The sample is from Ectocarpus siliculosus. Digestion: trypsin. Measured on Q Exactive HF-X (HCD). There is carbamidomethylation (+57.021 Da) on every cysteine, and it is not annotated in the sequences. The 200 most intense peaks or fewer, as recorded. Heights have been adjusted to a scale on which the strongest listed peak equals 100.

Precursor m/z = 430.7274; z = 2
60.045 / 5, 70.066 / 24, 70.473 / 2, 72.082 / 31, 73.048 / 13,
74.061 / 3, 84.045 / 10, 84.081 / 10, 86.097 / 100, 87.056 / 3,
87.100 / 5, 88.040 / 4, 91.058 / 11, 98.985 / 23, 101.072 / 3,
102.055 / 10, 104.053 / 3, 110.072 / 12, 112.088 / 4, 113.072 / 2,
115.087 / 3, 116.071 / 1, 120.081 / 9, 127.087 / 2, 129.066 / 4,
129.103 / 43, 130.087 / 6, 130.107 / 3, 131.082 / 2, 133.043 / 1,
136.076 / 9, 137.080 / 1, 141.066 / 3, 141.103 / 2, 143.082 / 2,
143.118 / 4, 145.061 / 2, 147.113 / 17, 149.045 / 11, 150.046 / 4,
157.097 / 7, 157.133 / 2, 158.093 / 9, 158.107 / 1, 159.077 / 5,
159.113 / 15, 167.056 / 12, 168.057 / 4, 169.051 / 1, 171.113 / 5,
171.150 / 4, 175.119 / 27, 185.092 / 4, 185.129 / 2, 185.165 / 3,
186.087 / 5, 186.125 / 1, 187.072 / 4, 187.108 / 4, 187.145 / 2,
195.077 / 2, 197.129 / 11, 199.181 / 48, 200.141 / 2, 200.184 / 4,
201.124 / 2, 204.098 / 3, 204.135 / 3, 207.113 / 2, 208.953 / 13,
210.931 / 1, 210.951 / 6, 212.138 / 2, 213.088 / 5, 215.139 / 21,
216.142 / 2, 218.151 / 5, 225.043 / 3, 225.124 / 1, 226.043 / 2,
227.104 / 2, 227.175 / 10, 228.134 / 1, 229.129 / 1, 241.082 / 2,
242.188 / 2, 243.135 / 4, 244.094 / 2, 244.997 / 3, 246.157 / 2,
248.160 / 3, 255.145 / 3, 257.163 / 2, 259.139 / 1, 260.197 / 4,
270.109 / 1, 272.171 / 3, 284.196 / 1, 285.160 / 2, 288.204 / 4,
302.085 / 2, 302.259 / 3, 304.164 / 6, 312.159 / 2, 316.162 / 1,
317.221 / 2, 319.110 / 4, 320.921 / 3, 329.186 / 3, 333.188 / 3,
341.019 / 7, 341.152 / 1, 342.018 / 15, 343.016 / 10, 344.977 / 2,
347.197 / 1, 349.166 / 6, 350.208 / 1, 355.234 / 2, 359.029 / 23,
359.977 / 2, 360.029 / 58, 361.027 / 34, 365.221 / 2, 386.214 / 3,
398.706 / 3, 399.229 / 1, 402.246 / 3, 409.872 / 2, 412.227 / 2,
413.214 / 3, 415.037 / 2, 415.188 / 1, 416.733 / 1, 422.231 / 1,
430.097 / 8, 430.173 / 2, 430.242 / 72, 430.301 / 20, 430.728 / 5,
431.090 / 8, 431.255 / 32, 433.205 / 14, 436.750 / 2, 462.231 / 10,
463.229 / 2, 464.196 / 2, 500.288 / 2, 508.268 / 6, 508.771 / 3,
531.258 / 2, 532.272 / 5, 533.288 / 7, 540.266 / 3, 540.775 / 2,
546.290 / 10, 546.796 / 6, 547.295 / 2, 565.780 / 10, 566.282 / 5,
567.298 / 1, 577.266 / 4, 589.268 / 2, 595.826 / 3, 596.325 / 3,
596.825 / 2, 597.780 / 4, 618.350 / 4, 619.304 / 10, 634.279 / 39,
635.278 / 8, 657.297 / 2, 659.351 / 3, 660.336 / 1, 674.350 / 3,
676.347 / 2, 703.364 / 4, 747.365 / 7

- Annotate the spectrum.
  {"175.119": "y1 +R", "246.157": "y2 +A", "333.188": "y3 +S", "462.231": "y4 +E", "634.279": "y6 +GD", "747.365": "y7 +L", "227.175": "b2 +LL", "284.196": "b3 +G", "158.093": "y1-NH3", "229.129": "y2-NH3", "316.162": "y3-NH3", "199.181": "a2", "430.728": "precursor^2", "60.045": "imm S", "84.045": "imm E-H2O", "86.097": "imm L/I", "88.040": "imm D", "102.055": "imm E", "112.088": "imm R-NH3", "87.100": "imm L/I 13C", "200.184": "a2 13C", "635.278": "y6 13C"}

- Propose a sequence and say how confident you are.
  LLGDESAR, probability 0.99

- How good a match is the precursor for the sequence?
  Calculation gives m/z 430.7272, hence an error of +0.3 ppm.

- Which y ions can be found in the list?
  y1, y2, y3, y4, y6 and y7.

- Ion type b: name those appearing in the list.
  b2 and b3.

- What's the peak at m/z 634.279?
  The identity of the m/z 634.279 peak is y6: the last 6 residues (GDESAR), charge 1+.